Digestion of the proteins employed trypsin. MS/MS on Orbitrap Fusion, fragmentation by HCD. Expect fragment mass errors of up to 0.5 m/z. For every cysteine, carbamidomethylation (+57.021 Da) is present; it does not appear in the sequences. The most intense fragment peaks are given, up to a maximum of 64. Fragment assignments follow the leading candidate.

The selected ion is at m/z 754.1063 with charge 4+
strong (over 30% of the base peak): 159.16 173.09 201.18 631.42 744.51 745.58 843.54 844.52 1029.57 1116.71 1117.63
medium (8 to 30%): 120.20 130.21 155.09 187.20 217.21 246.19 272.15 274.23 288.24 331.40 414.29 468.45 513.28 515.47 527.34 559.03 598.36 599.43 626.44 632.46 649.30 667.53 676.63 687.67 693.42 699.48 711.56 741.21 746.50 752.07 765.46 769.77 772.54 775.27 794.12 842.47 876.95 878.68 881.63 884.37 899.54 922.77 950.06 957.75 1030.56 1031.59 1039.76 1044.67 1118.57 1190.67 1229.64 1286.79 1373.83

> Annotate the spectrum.
mz,ion
120.20,imm F
159.16,imm W
173.09,a2
201.18,b2
272.15,b3
331.40,y3
468.45,y4
515.47,y8²⁺
559.03,y9²⁺
631.42,y5
632.46,y5+i
687.67,y12²⁺
744.51,y6
745.58,y6+i
794.12,y21³⁺
843.54,y7
844.52,y7+i
881.63,y16²⁺
950.06,y17²⁺
1029.57,y8
1116.71,y9
1117.63,y9+i
1229.64,y10
1286.79,y11
1373.83,y12

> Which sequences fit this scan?
AEADTFM(ox)FEGHDTTASGLSWVLYHLAK, very high, 99%

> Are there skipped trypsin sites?
None present.